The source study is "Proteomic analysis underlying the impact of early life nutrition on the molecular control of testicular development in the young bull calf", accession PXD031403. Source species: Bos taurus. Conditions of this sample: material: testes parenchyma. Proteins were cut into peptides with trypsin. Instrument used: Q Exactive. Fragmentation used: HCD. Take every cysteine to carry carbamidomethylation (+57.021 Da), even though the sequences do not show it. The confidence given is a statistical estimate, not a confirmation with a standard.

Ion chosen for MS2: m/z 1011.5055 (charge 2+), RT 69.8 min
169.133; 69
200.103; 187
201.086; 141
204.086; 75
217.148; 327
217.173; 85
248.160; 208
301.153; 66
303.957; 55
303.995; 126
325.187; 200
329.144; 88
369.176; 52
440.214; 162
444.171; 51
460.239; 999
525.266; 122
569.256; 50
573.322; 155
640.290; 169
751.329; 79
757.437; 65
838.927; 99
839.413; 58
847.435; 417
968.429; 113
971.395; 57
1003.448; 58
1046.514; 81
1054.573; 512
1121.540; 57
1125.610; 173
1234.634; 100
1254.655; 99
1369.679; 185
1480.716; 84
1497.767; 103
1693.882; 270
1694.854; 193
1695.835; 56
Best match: GAAEPVQDEAPAEALLPDTK (99%)
Modifications: none
Formula: C87H140N22O33
Theoretical neutral mass: 2020.9953 Da
Share of listed intensity explained: 72%
Bonds covered: 11 of 19
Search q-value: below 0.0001
Protein: Signal-induced proliferation-associated protein 1 (SIPA1, A0AAA9TDI5)
Organism: Bos taurus
Measured neutral mass: 2020.996 Da
Residues whose order the peaks leave open: G1-A3, P5-V6, P11-E13, A14-L15, P17-D18, T19-K20
Assignments:
169.133; 69 = ?
200.103; 187 = b3
201.086; 141 = internal AE
204.086; 75 = ?
217.148; 327 = ?
217.173; 85 = ?
248.160; 208 = y2
301.153; 66 = a4
303.957; 55 = ?
303.995; 126 = ?
325.187; 200 = internal PVQ
329.144; 88 = b4
369.176; 52 = internal AAEP
440.214; 162 = internal PVQD
444.171; 51 = internal QDEA
460.239; 999 = y4
525.266; 122 = b6
569.256; 50 = internal PVQDE
573.322; 155 = y5
640.290; 169 = internal PVQDEA
751.329; 79 = b8-NH3
757.437; 65 = y7
838.927; 99 = y16-NH3++
839.413; 58 = ?
847.435; 417 = y16++
968.429; 113 = b10
971.395; 57 = ?
1003.448; 58 = ?
1046.514; 81 = ?
1054.573; 512 = y10
1121.540; 57 = ?
1125.610; 173 = y11
1234.634; 100 = ?
1254.655; 99 = y12
1369.679; 185 = y13
1480.716; 84 = y14-NH3
1497.767; 103 = ?
1693.882; 270 = ?
1694.854; 193 = ?
1695.835; 56 = ?